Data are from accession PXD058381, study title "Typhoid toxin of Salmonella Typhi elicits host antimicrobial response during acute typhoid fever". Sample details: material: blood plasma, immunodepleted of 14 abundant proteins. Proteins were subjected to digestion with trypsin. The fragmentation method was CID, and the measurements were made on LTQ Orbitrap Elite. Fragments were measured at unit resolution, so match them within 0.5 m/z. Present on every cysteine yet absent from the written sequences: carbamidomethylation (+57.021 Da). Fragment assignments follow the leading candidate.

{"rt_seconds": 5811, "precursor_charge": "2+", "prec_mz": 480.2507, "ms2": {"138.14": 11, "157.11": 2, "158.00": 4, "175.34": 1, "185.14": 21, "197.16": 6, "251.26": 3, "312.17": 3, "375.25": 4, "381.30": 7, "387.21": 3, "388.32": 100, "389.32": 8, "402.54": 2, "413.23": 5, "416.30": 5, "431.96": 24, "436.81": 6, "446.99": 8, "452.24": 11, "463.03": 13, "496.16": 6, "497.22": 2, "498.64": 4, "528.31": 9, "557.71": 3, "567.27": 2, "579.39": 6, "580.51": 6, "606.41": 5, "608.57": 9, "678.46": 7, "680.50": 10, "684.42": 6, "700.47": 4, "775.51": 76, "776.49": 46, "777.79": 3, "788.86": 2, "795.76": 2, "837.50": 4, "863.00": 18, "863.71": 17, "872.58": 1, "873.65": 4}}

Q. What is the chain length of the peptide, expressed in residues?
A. It contains 8 residues.

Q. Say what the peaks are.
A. {"y4": 579.39, "y5": 678.46, "y6": 775.51, "y6++": 388.32, "y7++": 436.81, "b2": 185.14, "b4": 381.30, "b5": 528.31, "b6": 684.42, "a2": 157.11, "y6 isotope": 776.49}

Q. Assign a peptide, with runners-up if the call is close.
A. SPN[Ammonia-loss]VFREK
Reliability: 0.90
Next best: none

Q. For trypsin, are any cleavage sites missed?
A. The enzyme failed to cut after R6, giving a count of 1.